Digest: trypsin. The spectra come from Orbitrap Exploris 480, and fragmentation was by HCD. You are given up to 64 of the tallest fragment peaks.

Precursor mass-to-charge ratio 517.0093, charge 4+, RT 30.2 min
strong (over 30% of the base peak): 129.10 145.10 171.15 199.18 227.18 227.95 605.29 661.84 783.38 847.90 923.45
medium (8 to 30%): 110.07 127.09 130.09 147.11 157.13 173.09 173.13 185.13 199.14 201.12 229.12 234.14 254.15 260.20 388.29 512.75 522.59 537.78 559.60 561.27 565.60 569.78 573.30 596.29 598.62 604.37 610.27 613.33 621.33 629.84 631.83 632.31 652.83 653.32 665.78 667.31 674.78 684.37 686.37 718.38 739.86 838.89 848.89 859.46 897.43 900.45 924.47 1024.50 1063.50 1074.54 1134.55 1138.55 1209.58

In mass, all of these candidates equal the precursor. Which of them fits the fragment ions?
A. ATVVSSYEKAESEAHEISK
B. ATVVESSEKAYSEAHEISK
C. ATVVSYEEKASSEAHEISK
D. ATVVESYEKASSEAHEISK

The answer is B.

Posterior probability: 99%
Assigned peaks: y14^2+ = 783.38, y1-18 = 129.10, y15^2+ = 847.90, a2 = 145.10, y9 = 1063.50, y1 = 147.11, b2 = 173.09, y10 = 1134.55, parent-17^4+ = 512.75, b3-18 = 254.15, y8 = 900.45, y15-18^2+ = 838.89, y16^2+ = 897.43, y2 = 234.14, y1-17 = 130.09, y16^3+ = 598.62, y11^2+ = 631.83, y15^3+ = 565.60, y5 = 613.33, y14^3+ = 522.59, y13^2+ = 739.86, y6 = 684.37, imm(H) = 110.07